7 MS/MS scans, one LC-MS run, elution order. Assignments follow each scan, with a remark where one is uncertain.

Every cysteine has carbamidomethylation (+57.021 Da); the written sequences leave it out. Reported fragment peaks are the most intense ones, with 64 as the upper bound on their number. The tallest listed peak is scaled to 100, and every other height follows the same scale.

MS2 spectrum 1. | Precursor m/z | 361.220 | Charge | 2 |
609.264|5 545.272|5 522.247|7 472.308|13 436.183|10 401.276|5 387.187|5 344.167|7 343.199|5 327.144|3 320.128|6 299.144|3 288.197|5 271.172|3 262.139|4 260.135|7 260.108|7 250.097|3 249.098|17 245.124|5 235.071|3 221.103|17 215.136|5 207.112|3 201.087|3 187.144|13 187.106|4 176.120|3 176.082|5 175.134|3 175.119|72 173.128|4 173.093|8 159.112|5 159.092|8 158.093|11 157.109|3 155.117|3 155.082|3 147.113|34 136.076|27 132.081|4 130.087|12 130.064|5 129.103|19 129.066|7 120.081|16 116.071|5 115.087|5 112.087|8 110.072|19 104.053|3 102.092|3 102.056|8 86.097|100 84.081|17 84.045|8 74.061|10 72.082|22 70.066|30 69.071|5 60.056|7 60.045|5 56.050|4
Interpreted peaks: none
Best candidate: not identified

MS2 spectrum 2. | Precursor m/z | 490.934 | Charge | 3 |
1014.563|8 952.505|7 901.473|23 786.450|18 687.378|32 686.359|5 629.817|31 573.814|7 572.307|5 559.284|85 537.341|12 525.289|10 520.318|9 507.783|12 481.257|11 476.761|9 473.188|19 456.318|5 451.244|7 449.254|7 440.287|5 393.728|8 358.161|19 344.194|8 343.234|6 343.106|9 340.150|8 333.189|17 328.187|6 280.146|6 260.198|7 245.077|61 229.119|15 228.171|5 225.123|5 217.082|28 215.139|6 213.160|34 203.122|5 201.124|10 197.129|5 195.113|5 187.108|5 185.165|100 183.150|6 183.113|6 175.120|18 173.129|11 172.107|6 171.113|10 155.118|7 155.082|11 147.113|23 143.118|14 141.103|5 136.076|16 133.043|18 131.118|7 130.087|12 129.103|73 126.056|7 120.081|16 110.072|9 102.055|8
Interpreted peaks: none
Best candidate: no confident match

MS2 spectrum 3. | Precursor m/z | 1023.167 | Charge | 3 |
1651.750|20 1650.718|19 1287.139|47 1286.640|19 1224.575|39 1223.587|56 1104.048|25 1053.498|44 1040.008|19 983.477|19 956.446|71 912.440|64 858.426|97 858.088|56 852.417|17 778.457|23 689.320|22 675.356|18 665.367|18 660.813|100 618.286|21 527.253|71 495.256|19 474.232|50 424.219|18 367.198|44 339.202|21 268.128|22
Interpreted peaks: none
Best candidate: unidentified

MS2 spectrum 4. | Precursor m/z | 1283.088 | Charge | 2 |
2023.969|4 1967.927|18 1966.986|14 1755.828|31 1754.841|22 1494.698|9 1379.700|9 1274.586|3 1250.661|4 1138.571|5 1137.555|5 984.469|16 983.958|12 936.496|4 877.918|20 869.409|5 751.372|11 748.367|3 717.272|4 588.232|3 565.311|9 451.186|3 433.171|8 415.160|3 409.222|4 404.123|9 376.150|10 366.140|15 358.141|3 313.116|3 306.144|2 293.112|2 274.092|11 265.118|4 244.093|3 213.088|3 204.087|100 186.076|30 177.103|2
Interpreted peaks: none
Best candidate: unknown

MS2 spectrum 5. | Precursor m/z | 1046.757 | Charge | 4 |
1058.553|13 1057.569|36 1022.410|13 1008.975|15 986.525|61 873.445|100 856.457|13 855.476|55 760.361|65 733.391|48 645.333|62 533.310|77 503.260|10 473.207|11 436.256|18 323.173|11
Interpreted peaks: none
Best candidate: no reliable match
Part of the spectrum fits: EAPPPLQPPQPPSPTEDEKMPPYDEETQAIIDAAQEAR, 4+, precursor 1046.50. Ions: y4 = 503.26, y6 = 645.33, b7 = 733.39, y7 = 760.36, y8 = 873.45, y9 = 986.53, y10 = 1057.57

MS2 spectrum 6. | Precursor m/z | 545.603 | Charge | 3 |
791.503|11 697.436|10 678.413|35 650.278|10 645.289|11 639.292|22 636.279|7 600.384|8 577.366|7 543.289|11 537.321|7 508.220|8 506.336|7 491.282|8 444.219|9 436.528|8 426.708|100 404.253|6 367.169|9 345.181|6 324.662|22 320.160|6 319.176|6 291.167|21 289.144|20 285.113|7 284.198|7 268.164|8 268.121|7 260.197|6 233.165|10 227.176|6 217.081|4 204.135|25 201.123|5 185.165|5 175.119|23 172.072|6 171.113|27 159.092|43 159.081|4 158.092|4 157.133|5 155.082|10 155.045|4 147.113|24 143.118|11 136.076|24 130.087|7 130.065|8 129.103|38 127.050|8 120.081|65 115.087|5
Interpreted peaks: none
Best candidate: unassigned

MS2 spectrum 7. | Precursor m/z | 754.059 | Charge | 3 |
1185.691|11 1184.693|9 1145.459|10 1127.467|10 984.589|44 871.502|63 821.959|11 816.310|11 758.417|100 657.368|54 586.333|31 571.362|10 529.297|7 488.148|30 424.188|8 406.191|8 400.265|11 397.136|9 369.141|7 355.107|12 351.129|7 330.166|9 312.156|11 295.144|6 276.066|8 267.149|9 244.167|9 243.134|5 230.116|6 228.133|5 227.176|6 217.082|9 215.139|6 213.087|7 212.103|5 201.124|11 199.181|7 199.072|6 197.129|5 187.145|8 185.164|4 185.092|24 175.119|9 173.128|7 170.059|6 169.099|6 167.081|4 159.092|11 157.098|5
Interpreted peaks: none
Best candidate: unassigned

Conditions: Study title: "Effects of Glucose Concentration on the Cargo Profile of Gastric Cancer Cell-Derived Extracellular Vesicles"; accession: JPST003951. Sample source (organism): Mus musculus. EVs isolated from conditioned media of GAN-KP cells; proteins analysed by LC-MS/MS on a Q Exactive and searched against SwissProt Mus musculus. Sample conditions: strain: GAN-KP gastric cancer cells; material: extracellular vesicles from conditioned medium. Proteins were proteolysed with trypsin. Instrument: Q Exactive.